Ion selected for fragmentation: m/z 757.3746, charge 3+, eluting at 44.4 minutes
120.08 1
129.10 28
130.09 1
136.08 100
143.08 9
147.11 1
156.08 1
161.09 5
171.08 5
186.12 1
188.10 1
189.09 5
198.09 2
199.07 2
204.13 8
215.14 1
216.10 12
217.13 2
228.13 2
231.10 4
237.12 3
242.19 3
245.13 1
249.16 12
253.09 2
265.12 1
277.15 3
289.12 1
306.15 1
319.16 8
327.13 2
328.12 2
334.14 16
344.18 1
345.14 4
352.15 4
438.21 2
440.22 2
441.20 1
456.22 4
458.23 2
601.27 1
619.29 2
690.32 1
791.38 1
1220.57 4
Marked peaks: [(147.11, "y1"), (204.13, "y2"), (319.16, "y3"), (456.22, "y4"), (619.29, "y5"), (690.32, "y6"), (1220.57, "y11"), (189.09, "b2"), (352.15, "b3"), (129.10, "y1-H2O"), (130.09, "y1-NH3"), (186.12, "y2-H2O"), (438.21, "y4-H2O"), (171.08, "b2-H2O"), (334.14, "b3-H2O"), (161.09, "a2"), (188.10, "internal NT-CO"), (198.09, "internal NT-H2O"), (216.10, "internal NT"), (217.13, "internal PF-CO"), (228.13, "internal IN"), (231.10, "internal TE"), (237.12, "internal TY-CO"), (242.19, "internal IK"), (245.13, "internal PF"), (249.16, "internal YI-CO"), (253.09, "internal HN(deam)"), (265.12, "internal TY"), (277.15, "internal YI"), (327.13, "internal NTE-H2O"), (344.18, "internal TEI"), (345.14, "internal NTE"), (458.23, "internal INTE"), (120.08, "imm F"), (136.08, "imm Y")]
Proposed sequence: STYINTEIKPFNATAYHN(deam)GK
Reliability: confident, 99%
Alternatives: none found
Monoisotopic mass: 2269.1015 Da
Precursor mass error: +0.2 ppm
Cleavages seen: 9 of 19
Precursor neutral mass: 2269.102 Da
Stretches of unproven order: S1-T2, I4-K9, P10-T14

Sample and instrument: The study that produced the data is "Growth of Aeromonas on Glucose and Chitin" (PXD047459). Species listed for the study: Aeromonas bestiarum and Aeromonas rivuli. Cell pellets were lysed with beads and sonication; proteins from cells or supernatant were TCA precipitated, reduced, alkylated and trypsin digested, then HLB desalted. NanoLC C18 with a 240 min gradient on a Q Exactive Plus, DDA top10 HCD, duplicate injections. Proteins were proteolysed with trypsin. The peptide ions were fragmented by HCD.